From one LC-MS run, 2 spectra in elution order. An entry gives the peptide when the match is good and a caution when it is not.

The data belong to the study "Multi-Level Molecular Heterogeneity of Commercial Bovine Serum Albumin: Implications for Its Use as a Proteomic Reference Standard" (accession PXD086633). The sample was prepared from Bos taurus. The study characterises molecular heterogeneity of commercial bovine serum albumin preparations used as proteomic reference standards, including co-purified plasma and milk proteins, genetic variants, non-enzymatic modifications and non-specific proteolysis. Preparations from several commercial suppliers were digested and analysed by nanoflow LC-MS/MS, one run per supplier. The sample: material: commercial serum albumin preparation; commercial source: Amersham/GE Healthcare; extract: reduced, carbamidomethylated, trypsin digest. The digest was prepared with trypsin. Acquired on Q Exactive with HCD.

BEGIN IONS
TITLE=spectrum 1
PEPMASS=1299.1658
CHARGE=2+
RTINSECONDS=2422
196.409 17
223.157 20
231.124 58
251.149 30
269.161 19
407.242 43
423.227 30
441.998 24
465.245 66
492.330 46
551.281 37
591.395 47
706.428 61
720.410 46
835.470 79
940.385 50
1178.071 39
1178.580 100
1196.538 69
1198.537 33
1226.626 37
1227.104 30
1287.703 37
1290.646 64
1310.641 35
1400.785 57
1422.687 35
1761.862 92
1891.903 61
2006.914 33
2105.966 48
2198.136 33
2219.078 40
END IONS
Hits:
- LKHLVDEPQNLIKQNC[Carbamidomethyl]DQFEK selected as M+1 (very likely)
Elemental formula: C113H182N32O36S; Calculated mass: 2595.3115 Da; Protein match: Albumin (ALB, P02769); Precursor neutral mass: 2596.317 Da (M+1 peak)
Fragment matches: 423.227: y3, 551.281: y4, 940.385: y7, 1196.538: y9, 1422.687: y11, 1761.862: y14, 1178.071: y19²⁺, 492.330: b4, 591.395: b5, 706.428: b6, 835.470: b7, 1287.703: b11, 1400.785: b12, 223.157: HL-CO internal, 251.149: HL internal, 465.245: HLVD internal, 1178.580: y19²⁺ 13C

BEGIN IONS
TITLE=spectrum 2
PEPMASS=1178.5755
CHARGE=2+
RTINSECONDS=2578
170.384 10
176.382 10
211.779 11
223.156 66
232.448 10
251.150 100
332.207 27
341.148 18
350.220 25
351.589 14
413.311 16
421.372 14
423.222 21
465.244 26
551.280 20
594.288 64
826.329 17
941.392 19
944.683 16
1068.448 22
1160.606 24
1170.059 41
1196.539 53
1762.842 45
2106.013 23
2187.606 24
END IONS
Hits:
- HLVDEPQN[Deamidated]LIKQNC[Carbamidomethyl]DQFEK (toss-up)
- HLVDEPQ[Deamidated]NLIKQNC[Carbamidomethyl]DQFEK (toss-up)
Protein match: Albumin (ALB, P02769); Precursor neutral mass: 2355.136 Da
Fragment matches for the first candidate: 423.222: y3, 551.280: y4, 826.329: y6, 1068.448: y8, 1196.539: y9, 1762.842: y14, 2106.013: y17, 251.150: b2, 350.220: b3, 465.244: b4, 594.288: b5, 1160.606: b10, 332.207: b3-H2O, 223.156: a2, 1170.059: parent-NH3²⁺, 341.148: PQN[Deamidated] internal